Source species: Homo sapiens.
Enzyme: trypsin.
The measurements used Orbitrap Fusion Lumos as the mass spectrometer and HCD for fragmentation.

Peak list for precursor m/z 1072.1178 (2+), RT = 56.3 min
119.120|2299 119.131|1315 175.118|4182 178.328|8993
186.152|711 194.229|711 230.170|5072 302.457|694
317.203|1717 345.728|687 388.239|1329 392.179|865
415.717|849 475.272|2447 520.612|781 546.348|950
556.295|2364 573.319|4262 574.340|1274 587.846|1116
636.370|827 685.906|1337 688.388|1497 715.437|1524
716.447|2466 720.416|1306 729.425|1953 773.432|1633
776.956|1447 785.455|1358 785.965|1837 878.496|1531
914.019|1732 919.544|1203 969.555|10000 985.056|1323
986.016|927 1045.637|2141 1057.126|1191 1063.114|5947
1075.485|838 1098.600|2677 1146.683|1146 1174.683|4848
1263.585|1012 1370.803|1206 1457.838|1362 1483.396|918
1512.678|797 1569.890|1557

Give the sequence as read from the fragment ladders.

The precursor ion at m/z 1072.1178 carries charge 2+, so its neutral mass is 2142.221 Da.

y ions read from the C-terminal end; the starting point is water plus a proton (19.018):
y1 175.118: +156.100 = R
y? 573.319: +398.201 = unidentified residues
y? 773.432: +200.113 = possibly L/I + S, or T + V
y? 969.555: +196.123 = possibly P + V
y? 1098.600: +129.045 = E
y? 1569.890: +471.290 = possibly K(+229.16) + N
Mass difference, last y ion to MH+: 573.34 = unidentified residues

Reading from the N-terminal end, the b series starts at a proton (1.007):
b1 317.203: +316.196 = S with the terminal +229.16
b2 388.239: +71.036 = A
b3 475.272: +87.033 = S
b4 574.340: +99.068 = V
b5 688.388: +114.048 = N
b6 1045.637: +357.249 = K(+229.16)
b7 1174.683: +129.046 = E
b9 1370.803: +196.120 = possibly P + V
b10 1457.838: +87.035 = S

Joining the ladders at b 1457.838 and y 573.319: 113.08 = L/I

Combined: [TMT6plex]-SASVNK[TMT6plex]E[196.120 Da]SL[398.201 Da]R. These steps give only the mass of each gap. L stands for leucine or isoleucine, which have the same mass.

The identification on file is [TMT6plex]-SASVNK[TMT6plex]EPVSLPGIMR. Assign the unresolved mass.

PV weighs 196.121, for the gap of 196.120.
PGIM weighs 398.199, for the gap of 398.201.
Whole peptide: calculated 2142.224 Da, measured 2142.221.

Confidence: 99%
Fragment matches: y1+ 175.118, y5+ 573.319, y7+ 773.432, y9+ 969.555, y10+ 1098.600, y12+ 1569.890, y12++ 785.455, y14++ 878.496, y15++ 914.019, b1+ 317.203, b2+ 388.239, b3+ 475.272, b4+ 574.340, b5+ 688.388, b6+ 1045.637, b7+ 1174.683, b8++ 636.370, b9+ 1370.803, b9++ 685.906, b10+ 1457.838, b10++ 729.425, b11++ 785.965, b14++ 919.544, b15++ 985.056, y5-NH3+ 556.295, b10-H2O++ 720.416, b11-H2O++ 776.956, a4+ 546.348, a7+ 1146.683, precursor-H2O++ 1063.114, tag ion 230.170